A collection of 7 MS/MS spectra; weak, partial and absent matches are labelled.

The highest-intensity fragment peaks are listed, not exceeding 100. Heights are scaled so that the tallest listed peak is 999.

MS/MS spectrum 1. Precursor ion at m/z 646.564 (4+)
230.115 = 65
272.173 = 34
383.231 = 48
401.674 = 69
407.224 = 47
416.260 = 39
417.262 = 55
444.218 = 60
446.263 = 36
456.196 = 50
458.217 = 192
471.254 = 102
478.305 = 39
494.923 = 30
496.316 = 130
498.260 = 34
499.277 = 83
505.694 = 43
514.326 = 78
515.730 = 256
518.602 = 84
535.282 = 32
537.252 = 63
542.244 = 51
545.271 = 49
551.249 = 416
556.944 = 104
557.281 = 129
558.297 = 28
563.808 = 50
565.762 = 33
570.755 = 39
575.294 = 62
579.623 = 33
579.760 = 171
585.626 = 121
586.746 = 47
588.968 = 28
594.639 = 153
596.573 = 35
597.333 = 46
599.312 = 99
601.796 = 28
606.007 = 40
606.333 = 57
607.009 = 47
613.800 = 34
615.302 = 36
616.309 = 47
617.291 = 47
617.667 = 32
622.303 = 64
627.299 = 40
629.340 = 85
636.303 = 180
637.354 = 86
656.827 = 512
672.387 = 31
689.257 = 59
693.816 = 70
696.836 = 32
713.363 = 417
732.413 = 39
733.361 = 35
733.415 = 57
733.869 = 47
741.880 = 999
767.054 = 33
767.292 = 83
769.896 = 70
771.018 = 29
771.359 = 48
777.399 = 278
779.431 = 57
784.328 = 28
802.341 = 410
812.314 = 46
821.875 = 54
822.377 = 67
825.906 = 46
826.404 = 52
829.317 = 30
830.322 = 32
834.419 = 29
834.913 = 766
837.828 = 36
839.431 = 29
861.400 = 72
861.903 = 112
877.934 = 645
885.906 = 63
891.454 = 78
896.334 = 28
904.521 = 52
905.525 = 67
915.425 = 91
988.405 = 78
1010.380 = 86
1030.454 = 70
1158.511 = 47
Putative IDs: {"YHSADDILDAGLDQQQRPQYIH": 0.99}
Chemical formula: C112H167N33O38
Cleavages seen: 11 of 21
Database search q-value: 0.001
Precursor neutral mass: 2582.227 Da
What each peak is: 407.22: y6²⁺; 471.25: y7²⁺; 535.28: y8²⁺; 599.31: y9²⁺; 656.83: y10²⁺; 713.36: y11²⁺; 741.88: y12²⁺; 494.92: y12³⁺; 777.40: y13²⁺; 518.60: y13³⁺; 834.91: y14²⁺; 556.94: y14³⁺; 891.45: y15²⁺; 594.64: y15³⁺; 689.26: b6; 802.34: b7; 401.67: b7²⁺; 915.43: b8; 458.22: b8²⁺; 1030.45: b9; 515.73: b9²⁺; 551.25: b10²⁺; 1158.51: b11; 579.76: b11²⁺; 636.30: b12²⁺; 693.82: b13²⁺; 821.88: b15²⁺; 885.91: b16²⁺; 733.36: y12-NH3²⁺; 825.91: y14-H2O²⁺; 826.40: y14-NH3²⁺; 784.33: b7-H2O; 542.24: b10-H2O²⁺; 570.76: b11-H2O²⁺; 627.30: b12-H2O²⁺; 557.28: y14³⁺ isotope; 733.87: y12-NH3²⁺ isotope; 822.38: b15²⁺ isotope

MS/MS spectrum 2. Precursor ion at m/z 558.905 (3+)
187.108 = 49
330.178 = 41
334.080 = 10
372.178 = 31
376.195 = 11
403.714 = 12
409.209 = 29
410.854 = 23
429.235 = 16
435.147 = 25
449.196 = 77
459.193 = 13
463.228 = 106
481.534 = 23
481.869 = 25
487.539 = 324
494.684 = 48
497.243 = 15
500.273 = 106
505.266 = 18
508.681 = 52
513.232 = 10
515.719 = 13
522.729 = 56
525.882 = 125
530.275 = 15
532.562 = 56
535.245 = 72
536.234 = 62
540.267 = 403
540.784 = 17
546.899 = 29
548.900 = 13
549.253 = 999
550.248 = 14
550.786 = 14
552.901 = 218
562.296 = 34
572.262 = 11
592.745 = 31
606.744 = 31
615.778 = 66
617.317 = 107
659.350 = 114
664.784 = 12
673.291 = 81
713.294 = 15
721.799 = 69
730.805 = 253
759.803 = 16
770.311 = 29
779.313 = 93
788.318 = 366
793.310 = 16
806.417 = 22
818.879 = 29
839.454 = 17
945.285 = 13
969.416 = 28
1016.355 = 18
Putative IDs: {"VDDDSLGEFPVSNSR plus a calcium ion in place of two protons (+37.947 Da), site not determined": 0.90}
Precursor neutral mass: 1673.693 Da
What each peak is: 376.20: y3; 463.23: y4; 562.30: y5; 659.35: y6; 330.18: y6²⁺; 806.42: y7; 403.71: y7²⁺; 515.72: y9²⁺; 572.26: y10²⁺; 615.78: y11²⁺; 673.29: y12²⁺; 449.20: y12³⁺; 730.81: y13²⁺; 487.54: y13³⁺; 788.32: y14²⁺; 525.88: y14³⁺; 1016.36: b9; 664.78: y12-NH3²⁺; 721.80: y13-H2O²⁺; 779.31: y14-H2O²⁺; 187.11: a2; 552.90: prec-H2O³⁺

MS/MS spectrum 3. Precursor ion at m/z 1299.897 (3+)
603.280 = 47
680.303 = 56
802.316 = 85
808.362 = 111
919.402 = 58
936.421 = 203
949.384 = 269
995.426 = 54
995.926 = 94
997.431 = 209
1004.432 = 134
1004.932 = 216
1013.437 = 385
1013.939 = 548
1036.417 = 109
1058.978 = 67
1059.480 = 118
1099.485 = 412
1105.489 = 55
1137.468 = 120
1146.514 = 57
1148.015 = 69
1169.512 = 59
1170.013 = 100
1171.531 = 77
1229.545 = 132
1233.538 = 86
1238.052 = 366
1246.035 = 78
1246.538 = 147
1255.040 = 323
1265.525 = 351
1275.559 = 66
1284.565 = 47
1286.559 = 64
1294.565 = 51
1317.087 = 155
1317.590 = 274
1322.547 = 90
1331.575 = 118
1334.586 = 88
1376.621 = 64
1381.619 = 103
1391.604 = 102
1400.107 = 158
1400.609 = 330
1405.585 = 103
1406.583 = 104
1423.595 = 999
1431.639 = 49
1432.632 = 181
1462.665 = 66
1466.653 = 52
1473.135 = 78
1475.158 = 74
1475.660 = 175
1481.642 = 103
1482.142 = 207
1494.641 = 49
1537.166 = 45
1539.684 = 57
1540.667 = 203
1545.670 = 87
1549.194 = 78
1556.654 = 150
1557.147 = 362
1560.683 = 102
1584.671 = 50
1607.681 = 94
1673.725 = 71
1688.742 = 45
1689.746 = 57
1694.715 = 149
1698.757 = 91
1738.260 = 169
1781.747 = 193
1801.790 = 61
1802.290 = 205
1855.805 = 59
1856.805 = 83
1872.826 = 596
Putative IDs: {"HDSYGNQFSTQGTPSSSPFPSQQTTMYQQQQQNY": 0.99}
Chemical formula: C166H237N47O61S
Cleavages seen: 22 of 33
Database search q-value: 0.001
Precursor neutral mass: 3896.669 Da
What each peak is: 680.30: y5; 808.36: y6; 936.42: y7; 1099.49: y8; 1331.58: y10; 1432.63: y11; 1560.68: y12; 1688.74: y13; 1872.83: y15; 802.32: b7; 949.38: b8; 1036.42: b9; 1137.47: b10; 1265.53: b11; 1322.55: b12; 1423.60: b13; 1607.68: b15; 1694.72: b16; 1781.75: b17; 1013.44: b19²⁺; 1105.49: b21²⁺; 1169.51: b22²⁺; 1233.54: b23²⁺; 1334.59: b25²⁺; 1400.11: b26²⁺; 1481.64: b27²⁺; 1545.67: b28²⁺; 1673.73: b30²⁺; 1801.79: b32²⁺; 919.40: y7-NH3; 1855.81: y15-NH3; 1405.59: b13-H2O; 1004.43: b19-H2O²⁺; 1004.93: b19-NH3²⁺; 1275.56: b24-NH3²⁺; 1391.60: b26-NH3²⁺; 1473.14: b27-NH3²⁺; 1537.17: b28-NH3²⁺; 603.28: int PSSSPF; 1013.94: b19²⁺ isotope; 1170.01: b22²⁺ isotope; 1400.61: b26²⁺ isotope; 1406.58: b13-H2O isotope; 1482.14: b27²⁺ isotope; 1689.75: y13 isotope; 1802.29: b32²⁺ isotope; 1856.81: y15-NH3 isotope

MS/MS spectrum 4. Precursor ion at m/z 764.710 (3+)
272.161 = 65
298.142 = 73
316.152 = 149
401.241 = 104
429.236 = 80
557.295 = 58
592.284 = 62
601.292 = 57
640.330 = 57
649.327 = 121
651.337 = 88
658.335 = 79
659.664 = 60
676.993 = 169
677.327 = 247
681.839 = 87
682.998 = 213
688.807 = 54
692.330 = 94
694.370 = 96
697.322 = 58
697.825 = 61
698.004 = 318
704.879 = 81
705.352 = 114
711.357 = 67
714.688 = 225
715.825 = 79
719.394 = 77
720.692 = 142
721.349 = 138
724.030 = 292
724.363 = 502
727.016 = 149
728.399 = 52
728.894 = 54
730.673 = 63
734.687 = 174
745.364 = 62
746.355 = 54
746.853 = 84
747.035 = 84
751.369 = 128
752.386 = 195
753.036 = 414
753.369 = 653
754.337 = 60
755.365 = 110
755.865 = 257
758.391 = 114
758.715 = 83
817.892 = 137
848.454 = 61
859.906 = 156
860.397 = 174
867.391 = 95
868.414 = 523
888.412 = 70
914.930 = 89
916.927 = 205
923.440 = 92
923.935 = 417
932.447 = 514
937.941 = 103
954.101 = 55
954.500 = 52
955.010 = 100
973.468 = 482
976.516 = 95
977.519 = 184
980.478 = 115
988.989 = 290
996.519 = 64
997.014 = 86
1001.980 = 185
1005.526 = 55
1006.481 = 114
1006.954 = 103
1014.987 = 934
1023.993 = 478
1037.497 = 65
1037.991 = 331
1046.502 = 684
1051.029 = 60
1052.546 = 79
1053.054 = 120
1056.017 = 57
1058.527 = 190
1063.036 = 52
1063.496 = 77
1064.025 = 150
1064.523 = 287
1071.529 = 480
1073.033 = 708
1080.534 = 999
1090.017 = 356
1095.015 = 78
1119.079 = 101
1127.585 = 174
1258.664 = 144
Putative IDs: {"LSDLQTQLSHEIQSDVLTIN and a calcium ion in place of two protons (+37.947 Da), position not fixed by the fragments": 0.90}
Precursor neutral mass: 2291.108 Da
What each peak is: 697.32: y12²⁺; 817.89: y14²⁺; 868.41: y15²⁺; 932.45: y16²⁺; 988.99: y17²⁺; 659.66: y17³⁺; 1046.50: y18²⁺; 698.00: y18³⁺; 1090.02: y19²⁺; 727.02: y19³⁺; 316.15: b3; 429.24: b4; 557.30: b5; 867.39: b15²⁺; 916.93: b16²⁺; 973.47: b17²⁺; 1023.99: b18²⁺; 1080.53: b19²⁺; 688.81: y12-NH3²⁺; 859.91: y15-NH3²⁺; 923.44: y16-H2O²⁺; 923.94: y16-NH3²⁺; 980.48: y17-NH3²⁺; 1037.50: y18-H2O²⁺; 1037.99: y18-NH3²⁺; 298.14: b3-H2O; 640.33: b6-H2O; 1014.99: b18-H2O²⁺; 1071.53: b19-H2O²⁺; 401.24: a4; 697.83: y12²⁺ isotope

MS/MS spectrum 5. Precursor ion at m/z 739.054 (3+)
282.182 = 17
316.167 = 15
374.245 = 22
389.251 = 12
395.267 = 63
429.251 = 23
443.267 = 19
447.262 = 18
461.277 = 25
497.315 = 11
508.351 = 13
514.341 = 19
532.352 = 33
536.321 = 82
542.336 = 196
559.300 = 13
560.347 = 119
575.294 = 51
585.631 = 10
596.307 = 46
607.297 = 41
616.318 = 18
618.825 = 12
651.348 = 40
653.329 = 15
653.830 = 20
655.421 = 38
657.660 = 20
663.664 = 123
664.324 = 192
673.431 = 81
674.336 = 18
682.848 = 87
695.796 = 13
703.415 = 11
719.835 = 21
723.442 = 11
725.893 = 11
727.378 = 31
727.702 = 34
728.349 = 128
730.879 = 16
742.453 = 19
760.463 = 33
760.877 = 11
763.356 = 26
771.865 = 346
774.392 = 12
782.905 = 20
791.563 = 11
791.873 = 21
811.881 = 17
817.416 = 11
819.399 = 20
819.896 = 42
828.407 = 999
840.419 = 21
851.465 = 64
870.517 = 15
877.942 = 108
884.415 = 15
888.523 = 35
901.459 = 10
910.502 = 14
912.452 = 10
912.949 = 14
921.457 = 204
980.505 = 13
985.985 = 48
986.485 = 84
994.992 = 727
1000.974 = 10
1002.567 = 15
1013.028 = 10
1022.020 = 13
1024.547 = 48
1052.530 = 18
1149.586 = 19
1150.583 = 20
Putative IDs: {"LIFSVISQNPNELSDFTLR plus a sodium ion in place of a proton (+21.982 Da), site not determined": 0.90}
Precursor neutral mass: 2214.140 Da
What each peak is: 389.25: y3; 536.32: y4; 651.35: y5; 851.47: y7; 607.30: y10²⁺; 664.32: y11²⁺; 728.35: y12²⁺; 771.87: y13²⁺; 828.41: y14²⁺; 877.94: y15²⁺; 921.46: y16²⁺; 994.99: y17²⁺; 663.66: y17³⁺; 374.25: b3; 461.28: b4; 560.35: b5; 673.43: b6; 760.46: b7; 888.52: b8; 1002.57: b9; 719.84: y12-NH3²⁺; 763.36: y13-NH3²⁺; 819.40: y14-H2O²⁺; 819.90: y14-NH3²⁺; 912.45: y16-H2O²⁺; 912.95: y16-NH3²⁺; 985.99: y17-H2O²⁺; 986.49: y17-NH3²⁺; 443.27: b4-H2O; 542.34: b5-H2O; 655.42: b6-H2O; 742.45: b7-H2O; 870.52: b8-H2O; 532.35: a5; 447.26: int IFSV

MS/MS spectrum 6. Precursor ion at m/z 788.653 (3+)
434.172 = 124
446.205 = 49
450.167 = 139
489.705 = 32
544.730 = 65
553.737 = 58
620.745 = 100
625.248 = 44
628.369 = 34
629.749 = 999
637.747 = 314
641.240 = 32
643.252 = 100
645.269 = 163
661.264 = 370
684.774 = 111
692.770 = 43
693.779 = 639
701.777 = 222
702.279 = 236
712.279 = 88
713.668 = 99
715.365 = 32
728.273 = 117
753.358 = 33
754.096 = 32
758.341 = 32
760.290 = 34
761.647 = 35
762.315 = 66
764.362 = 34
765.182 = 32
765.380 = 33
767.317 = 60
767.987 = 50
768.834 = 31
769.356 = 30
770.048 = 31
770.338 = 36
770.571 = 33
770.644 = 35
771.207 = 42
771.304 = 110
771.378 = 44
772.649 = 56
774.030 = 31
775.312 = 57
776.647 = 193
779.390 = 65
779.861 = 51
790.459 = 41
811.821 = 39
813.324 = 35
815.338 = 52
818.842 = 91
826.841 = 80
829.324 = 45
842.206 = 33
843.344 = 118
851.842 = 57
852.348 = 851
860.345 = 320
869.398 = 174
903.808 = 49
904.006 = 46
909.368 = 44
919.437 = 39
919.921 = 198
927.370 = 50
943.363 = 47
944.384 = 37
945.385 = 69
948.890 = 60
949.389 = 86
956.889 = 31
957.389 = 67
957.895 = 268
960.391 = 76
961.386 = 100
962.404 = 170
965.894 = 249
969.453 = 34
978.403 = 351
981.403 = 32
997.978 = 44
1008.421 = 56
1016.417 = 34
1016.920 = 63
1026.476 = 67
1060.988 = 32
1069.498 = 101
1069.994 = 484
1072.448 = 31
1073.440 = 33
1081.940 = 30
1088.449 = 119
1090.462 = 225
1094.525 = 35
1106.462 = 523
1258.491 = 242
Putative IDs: {"NSM[+15.9949]TPNPGYQPSMNTSDM[+31.9898]MGR": 0.55, "NSM[+15.9949]TPNPGYQPSMNTSDMM[+31.9898]GR": 0.35}
These differ only in where the modification sits.
Precursor neutral mass: 2362.937 Da
What each peak is under the best match: 641.24: y5; 728.27: y6; 829.32: y7; 943.36: y8; 1258.49: y11; 629.75: y11²⁺; 693.78: y12²⁺; 775.31: y13²⁺; 852.35: y15²⁺; 909.37: y16²⁺; 957.90: y17²⁺; 1008.42: y18²⁺; 1081.94: y19²⁺; 450.17: b4; 661.26: b6; 815.34: b8; 978.40: b9; 1106.46: b10; 620.75: y11-H2O²⁺; 684.77: y12-H2O²⁺; 843.34: y15-H2O²⁺; 948.89: y17-H2O²⁺; 949.39: y17-NH3²⁺; 643.25: b6-H2O; 960.39: b9-H2O; 1088.45: b10-H2O; 767.32: prec-CH4SO³⁺; 434.17: int SMNT; 446.21: int PGYQ

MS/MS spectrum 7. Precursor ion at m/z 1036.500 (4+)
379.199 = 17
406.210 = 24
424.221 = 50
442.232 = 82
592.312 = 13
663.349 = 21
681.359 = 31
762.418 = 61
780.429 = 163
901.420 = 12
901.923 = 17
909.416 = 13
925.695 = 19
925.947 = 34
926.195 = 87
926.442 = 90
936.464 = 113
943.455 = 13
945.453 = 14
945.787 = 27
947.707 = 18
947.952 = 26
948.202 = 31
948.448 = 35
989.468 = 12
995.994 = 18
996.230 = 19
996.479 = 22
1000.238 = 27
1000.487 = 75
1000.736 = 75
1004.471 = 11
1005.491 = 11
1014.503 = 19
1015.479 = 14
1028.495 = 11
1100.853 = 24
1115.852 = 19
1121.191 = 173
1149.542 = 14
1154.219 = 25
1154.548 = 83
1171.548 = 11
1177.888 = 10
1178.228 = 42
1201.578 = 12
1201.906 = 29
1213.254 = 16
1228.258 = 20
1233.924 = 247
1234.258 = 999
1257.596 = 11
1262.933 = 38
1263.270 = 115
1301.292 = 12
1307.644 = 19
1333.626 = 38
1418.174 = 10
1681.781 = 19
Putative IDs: {"SGPLSPAAVPGNQMPPRPPSGQSDSIM[+15.9949]HPSMNQSSIAQDR": 0.30}
Precursor neutral mass: 4141.971 Da
What each peak is: 1149.54: y10; 1333.63: y12; 909.42: y16²⁺; 1301.29: y37³⁺; 442.23: b5; 681.36: b8; 780.43: b9; 1307.64: b14; 1000.49: y9-H2O; 424.22: b5-H2O; 592.31: b7-H2O; 663.35: b8-H2O; 762.42: b9-H2O

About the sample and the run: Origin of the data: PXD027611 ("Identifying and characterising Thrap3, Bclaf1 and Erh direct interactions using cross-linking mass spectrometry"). The sample under study is from Mus musculus. Proteolysis was carried out with trypsin. Spectra were acquired by CID fragmentation; the instrument was Orbitrap Fusion Lumos.